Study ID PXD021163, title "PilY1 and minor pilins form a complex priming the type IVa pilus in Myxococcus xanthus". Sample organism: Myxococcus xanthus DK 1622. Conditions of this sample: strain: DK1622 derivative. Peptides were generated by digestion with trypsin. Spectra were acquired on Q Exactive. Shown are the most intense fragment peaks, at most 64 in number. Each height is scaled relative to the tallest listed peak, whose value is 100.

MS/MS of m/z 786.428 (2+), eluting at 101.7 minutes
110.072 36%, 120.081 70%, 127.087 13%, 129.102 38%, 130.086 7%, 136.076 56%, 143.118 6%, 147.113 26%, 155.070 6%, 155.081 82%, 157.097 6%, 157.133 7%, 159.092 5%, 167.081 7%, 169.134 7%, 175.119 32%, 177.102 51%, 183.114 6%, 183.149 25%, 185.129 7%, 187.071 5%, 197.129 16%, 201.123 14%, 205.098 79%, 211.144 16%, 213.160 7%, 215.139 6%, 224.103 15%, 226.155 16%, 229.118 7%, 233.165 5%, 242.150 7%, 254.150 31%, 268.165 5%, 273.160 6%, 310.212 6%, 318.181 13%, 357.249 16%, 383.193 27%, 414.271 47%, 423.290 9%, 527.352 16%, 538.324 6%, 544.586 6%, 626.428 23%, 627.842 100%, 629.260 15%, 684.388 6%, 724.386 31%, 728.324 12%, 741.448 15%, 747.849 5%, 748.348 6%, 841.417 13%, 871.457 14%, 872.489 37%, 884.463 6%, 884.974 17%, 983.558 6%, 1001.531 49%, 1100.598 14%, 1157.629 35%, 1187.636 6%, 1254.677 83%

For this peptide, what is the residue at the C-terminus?
K (lysine).

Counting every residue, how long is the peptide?
The peptide is 15 residues long.

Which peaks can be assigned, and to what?
627.84 [y12++] | 1254.68 [y12] | 155.08 [PG internal] | 205.10 [b2] | 120.08 [imm(F)] | 177.10 [a2] | 1001.53 [y9] | 414.27 [y4] | 129.10 [y1-H2O] | 872.49 [y8] | 1157.63 [y11] | 254.15 [PGV internal] | 383.19 [PGVE internal] | 147.11 [y1] | 183.15 [LP-CO internal] | 626.43 [y6] | 527.35 [y5] | 357.25 [y3] | 211.14 [LP internal] | 629.26 [PGVEMD internal] | 741.45 [y7] | 201.12 [VE-CO internal] | 1100.60 [y10] | 127.09 [PG-CO internal] | 318.18 [b3] | 213.16 [VL internal] | 229.12 [VE internal] | 130.09 [y1-NH3] | 684.39 [y13++] | 157.10 [GV internal] | 268.17 [LPG internal]

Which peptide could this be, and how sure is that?
GFLPGVEMDVLGPLK
Estimated confidence: 99%

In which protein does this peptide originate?
Serine/threonine protein kinase (MXAN_7208, Q1CWA2), residues 596 to 610.

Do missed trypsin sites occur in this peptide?
None present.

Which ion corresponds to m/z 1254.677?
Peak at m/z 1254.677, assigned y12: the last 12 residues (PGVEMDVLGPLK), charge 1+.

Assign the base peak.
m/z 627.842 is identified as y12++, representing the last 12 residues (PGVEMDVLGPLK), charge 2+.